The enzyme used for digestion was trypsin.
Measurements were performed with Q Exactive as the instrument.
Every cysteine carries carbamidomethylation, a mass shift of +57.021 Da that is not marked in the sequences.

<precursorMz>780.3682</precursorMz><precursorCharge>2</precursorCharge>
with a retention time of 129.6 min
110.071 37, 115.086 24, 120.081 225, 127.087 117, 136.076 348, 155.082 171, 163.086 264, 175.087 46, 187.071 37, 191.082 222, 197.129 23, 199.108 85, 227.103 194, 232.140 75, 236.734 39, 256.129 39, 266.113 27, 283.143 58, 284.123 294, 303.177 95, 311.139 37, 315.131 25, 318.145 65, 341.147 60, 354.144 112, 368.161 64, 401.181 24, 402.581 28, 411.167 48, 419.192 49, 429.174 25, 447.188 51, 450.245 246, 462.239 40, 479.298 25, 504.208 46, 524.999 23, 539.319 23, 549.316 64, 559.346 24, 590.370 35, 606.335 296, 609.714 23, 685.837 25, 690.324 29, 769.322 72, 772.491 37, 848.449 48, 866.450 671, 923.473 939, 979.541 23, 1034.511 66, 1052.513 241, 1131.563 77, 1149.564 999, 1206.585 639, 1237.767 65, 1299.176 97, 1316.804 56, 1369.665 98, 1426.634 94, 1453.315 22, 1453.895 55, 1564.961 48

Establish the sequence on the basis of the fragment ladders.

From precursor m/z 780.3682 and charge 2+, the neutral mass comes to 1558.722 Da.

In the y series, reading runs from the C-terminus and begins at water plus a proton (19.018):
y2 232.140: +213.122 = a gap consistent with G + R, or N + V
y3 303.177: +71.037 = A
y4 450.245: +147.068 = F
y5 549.316: +99.071 = V
y6 606.335: +57.019 = G
y8 866.450: +260.115 = a gap consistent with L/I + M(+15.99), or P + Y
y9 923.473: +57.023 = G
y10 1052.513: +129.040 = E
y11 1149.564: +97.051 = P
y12 1206.585: +57.021 = G
Mass difference, last y ion to MH+: 353.14 = an unassigned stretch

Stepping through the b ions from the N-terminus, beginning from a proton (1.007):
b1 191.082: +190.075 = F with the terminal +43.01
b2 354.144: +163.062 = Y
b3 411.167: +57.023 = G

Result: (+43.01)-FYGPEG<gap 260.115>GVFA<gap 213.122>, incomplete where a mass is shown.

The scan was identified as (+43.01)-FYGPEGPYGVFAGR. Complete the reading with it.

260.115 = PY (calculated 260.116)
213.122 = GR (calculated 213.123)
Whole peptide: calculated 1558.720 Da, measured 1558.722.

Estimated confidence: probable
Interpreted peaks: {"Imm-F": 120.081, "internal GP-CO": 127.087, "Imm-Y": 136.076, "internal GP": 155.082, "a1": 163.086, "internal EG": 187.071, "b1": 191.082, "internal PE-CO": 199.108, "internal PE": 227.103, "y2": 232.140, "internal GPE-H2O": 266.113, "internal GPE": 284.123, "y3": 303.177, "internal YGP": 318.145, "internal GPEG": 341.147, "b2": 354.144, "b3": 411.167, "internal YGPE": 447.188, "y4": 450.245, "y9++": 462.239, "y5": 549.316, "y6": 606.335, "y8": 866.450, "y9": 923.473, "y10-H2O": 1034.511, "y10": 1052.513, "y11-H2O": 1131.563, "y11": 1149.564, "y12": 1206.585}